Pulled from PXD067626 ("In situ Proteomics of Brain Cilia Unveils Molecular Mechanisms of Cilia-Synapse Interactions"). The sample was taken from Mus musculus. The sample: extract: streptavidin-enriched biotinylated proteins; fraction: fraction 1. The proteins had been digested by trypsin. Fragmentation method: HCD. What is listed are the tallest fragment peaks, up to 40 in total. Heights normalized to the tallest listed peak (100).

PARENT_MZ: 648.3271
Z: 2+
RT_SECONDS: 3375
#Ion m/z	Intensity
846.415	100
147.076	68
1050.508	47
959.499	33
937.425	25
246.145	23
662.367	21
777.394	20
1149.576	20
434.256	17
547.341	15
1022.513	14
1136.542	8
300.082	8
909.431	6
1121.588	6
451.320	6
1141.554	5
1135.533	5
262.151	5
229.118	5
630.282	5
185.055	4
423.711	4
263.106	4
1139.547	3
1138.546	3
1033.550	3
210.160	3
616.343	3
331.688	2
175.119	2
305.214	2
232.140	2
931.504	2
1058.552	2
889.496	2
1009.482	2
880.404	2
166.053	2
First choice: [+304.2071]-EIDDC[+57.0215]LVQ 99%
Backbone bonds with an ion: 7 of 7
Precursor neutral mass: 1294.640 Da
Identified fragments: y1 147.08, b6 1050.51, b5 937.43, y2 246.15, b3 662.37, b4 777.39, b7 1149.58, b1 434.26, b2 547.34, a6 1022.51, a5 909.43, a7 1121.59, y2-NH3 229.12, tag ion 305.21